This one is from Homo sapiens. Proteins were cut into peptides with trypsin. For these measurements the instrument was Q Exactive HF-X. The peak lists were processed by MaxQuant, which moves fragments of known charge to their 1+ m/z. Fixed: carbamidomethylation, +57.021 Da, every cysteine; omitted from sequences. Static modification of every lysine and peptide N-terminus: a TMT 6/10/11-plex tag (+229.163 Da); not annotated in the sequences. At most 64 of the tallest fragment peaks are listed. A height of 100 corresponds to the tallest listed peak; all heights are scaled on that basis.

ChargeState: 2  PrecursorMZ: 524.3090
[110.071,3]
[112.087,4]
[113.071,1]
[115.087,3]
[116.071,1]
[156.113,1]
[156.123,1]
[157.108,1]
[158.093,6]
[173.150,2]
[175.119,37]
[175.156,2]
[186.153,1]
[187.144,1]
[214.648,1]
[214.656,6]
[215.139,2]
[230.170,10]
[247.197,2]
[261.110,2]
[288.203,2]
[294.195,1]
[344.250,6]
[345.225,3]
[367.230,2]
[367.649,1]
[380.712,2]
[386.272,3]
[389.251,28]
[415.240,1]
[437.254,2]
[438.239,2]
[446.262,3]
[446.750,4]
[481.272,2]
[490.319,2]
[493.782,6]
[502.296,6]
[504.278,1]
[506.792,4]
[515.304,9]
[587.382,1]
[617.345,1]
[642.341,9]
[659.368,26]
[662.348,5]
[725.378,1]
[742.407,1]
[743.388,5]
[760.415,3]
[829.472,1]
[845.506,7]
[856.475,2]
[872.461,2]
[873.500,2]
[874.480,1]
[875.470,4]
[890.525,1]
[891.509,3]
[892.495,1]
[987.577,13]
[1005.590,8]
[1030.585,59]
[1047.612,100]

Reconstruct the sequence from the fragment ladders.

From precursor m/z 524.3090 and charge 2+, the neutral mass comes to 1046.603 Da.

The y series is read from the C-terminus and starts from water plus a proton (19.018):
y1 175.119: +156.101 = R
y2 288.203: +113.084 = L/I
y3 389.251: +101.048 = T
y4 504.278: +115.027 = D
y6 662.348: +158.070 = a gap, perhaps A + S, or G + T
Subtract the last y ion from the whole peptide (MH+): 385.26 = R with the terminal +229.16

b series, read from the N-terminus, starting from a proton (1.007):
b1 386.272: +385.265 = R with the terminal +229.16
b(n) 659.368: +273.096 = a gap, perhaps C(+57.02) + L/I, or S + W
b(n) 760.415: +101.047 = T
b(n) 873.500: +113.085 = L/I
Remainder from the last b ion to MH+ minus water: 156.10 = R

What the steps support is R{158.070}DTLR; they leave the rest open. Each L may be isoleucine.

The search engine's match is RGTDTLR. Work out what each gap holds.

158.070 Da is GT, whose residues add up to 158.069.
Its calculated mass is 1046.604 Da, and the precursor gives 1046.603.

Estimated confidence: good, 95%
Labelled peaks:
- 1047.61: p
- 175.12: y1
- 389.25: y3
- 659.37: b4
- 230.17: cleaved tag
- 642.34: b4-NH3
- 515.30: p-H2O^2
- 845.51: a6
- 158.09: y1-NH3
- 662.35: y6
- 743.39: b5-NH3
- 112.09: imm. R-NH3
- 760.42: b5
- 386.27: b1
- 380.71: b5^2
- 288.20: y2
- 873.50: b6
- 856.48: b6-NH3
- 437.25: b6^2
- 157.11: y1-H2O
- 742.41: b5-H2O
- 504.28: y4